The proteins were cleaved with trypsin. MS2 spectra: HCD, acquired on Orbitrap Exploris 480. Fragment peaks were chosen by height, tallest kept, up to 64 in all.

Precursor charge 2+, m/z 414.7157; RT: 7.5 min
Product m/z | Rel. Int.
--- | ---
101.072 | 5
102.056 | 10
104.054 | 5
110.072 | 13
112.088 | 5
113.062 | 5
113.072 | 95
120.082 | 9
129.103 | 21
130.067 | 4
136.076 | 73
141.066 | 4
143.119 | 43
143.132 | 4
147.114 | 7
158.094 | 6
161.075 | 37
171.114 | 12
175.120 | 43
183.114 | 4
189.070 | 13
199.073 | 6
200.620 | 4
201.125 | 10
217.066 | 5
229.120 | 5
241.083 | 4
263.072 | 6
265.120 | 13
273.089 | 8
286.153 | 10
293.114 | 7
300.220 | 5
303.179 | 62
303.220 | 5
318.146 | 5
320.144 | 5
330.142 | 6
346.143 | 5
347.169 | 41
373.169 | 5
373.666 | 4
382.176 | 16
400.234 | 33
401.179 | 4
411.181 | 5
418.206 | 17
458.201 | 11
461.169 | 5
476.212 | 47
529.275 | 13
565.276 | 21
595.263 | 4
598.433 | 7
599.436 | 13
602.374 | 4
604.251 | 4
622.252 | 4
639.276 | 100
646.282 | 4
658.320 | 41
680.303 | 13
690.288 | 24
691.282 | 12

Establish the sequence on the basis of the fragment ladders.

A precursor at m/z 414.7157 with charge 2+ means a neutral mass of 827.417 Da.

y-ion ladder, read starting at the C-terminus, from H2O plus a proton (19.018):
y1 175.120: +156.102 = R
y2 303.179: +128.059 = Q
y3 400.234: +97.055 = P
y4 529.275: +129.041 = E
y5 658.320: +129.045 = E
From the last y ion to the whole peptide (MH+): 170.10 = perhaps A + V, or G + L/I (order unknown)

The steps fix [170.10]EEPQR, where a mass stands for residues that they leave open.

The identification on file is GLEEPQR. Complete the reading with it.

170.10 = GL (calculated 170.106)
The peptide's calculated mass is 827.414 Da.

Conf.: high
Peak assignments: 101.072 is Q immonium; 102.056 is E immonium; 112.088 is R-NH3 immonium; 143.119 is a2; 158.094 is y1-NH3; 171.114 is b2; 175.120 is y1; 286.153 is y2-NH3; 303.179 is y2; 400.234 is y3; 529.275 is y4; 658.320 is y5